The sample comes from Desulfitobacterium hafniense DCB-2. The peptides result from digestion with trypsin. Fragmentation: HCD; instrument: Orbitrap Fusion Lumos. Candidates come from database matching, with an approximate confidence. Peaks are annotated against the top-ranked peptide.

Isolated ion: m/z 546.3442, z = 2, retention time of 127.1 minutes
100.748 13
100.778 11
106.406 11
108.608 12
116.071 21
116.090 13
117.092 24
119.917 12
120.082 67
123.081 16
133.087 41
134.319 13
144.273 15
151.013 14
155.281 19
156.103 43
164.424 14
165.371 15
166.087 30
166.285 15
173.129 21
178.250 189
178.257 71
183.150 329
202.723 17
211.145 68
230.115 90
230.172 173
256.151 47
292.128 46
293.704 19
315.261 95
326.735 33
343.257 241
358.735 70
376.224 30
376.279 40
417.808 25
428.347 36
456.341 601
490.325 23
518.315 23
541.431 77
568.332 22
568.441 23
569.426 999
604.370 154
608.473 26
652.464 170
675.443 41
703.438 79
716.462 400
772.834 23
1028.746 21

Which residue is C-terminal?
Phenylalanine, symbol F.

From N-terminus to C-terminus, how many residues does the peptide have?
Residue count: 7.

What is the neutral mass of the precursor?
1090.674 Da, i.e. (m/z − 1.00728) × 2.

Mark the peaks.
- 120.082: imm(F)
- 166.087: y1
- 183.150: internal-PL-CO
- 211.145: internal-PL
- 230.172: intact tag
- 315.261: a1
- 343.257: b1
- 376.224: y3
- 428.347: a2
- 456.341: b2
- 541.431: a3
- 569.426: b3
- 652.464: b4-CH4SO
- 716.462: b4

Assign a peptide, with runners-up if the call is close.
1. (tmt)-IIIM(ox)PLF	0.90

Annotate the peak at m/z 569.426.
The ion observed at m/z 569.426 is b3. It represents the first 3 residues (III), charge 1+.

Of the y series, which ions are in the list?
y1 and y3.

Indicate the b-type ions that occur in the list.
b1, b2, b3 and b4.